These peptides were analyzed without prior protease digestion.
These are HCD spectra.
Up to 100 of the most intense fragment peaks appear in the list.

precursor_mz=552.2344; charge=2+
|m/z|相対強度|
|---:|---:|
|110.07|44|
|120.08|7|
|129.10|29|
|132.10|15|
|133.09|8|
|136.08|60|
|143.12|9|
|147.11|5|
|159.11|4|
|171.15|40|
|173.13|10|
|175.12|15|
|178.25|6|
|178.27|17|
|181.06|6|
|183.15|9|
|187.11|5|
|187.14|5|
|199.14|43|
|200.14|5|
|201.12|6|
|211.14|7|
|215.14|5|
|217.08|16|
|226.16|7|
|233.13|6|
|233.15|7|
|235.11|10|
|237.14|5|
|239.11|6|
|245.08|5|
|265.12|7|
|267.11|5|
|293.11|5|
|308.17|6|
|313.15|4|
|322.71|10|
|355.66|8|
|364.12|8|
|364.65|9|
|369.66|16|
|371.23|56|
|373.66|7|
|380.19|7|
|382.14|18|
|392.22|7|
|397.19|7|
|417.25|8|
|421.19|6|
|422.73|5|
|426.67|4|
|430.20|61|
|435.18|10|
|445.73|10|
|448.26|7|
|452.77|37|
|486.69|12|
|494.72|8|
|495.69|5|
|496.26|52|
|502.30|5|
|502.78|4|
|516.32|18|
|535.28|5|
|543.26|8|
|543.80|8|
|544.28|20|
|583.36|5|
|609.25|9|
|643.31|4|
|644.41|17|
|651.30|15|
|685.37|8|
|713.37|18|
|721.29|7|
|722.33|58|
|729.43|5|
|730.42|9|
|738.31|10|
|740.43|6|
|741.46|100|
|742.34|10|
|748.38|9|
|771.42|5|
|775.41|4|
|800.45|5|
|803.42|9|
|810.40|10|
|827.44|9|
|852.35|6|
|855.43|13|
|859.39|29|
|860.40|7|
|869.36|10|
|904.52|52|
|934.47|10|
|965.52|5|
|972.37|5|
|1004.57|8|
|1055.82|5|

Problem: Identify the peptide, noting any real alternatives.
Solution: DEHAREMCL
How sure: very high

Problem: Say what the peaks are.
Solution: 110.07 imm. H | 132.10 y1 | 217.08 a2 | 235.11 y2 | 245.08 b2 | 364.12 b3-H2O | 369.66 b6++ | 382.14 b3 | 421.19 y7-H2O++ | 426.67 b7-NH3++ | 430.20 y7++ | 435.18 b7++ | 486.69 b8++ | 494.72 y8++ | 651.30 y5 | 721.29 b6-NH3 | 722.33 y6 | 738.31 b6 | 852.35 b7-NH3 | 859.39 y7 | 869.36 b7 | 972.37 b8
Likely co-fragmented peptide: VVYPKVIER/2 at m/z 551.83, with 175.12 y1 | 199.14 b2 | 417.25 y3 | 516.32 y4 | 644.41 y5 | 741.46 y6 | 904.52 y7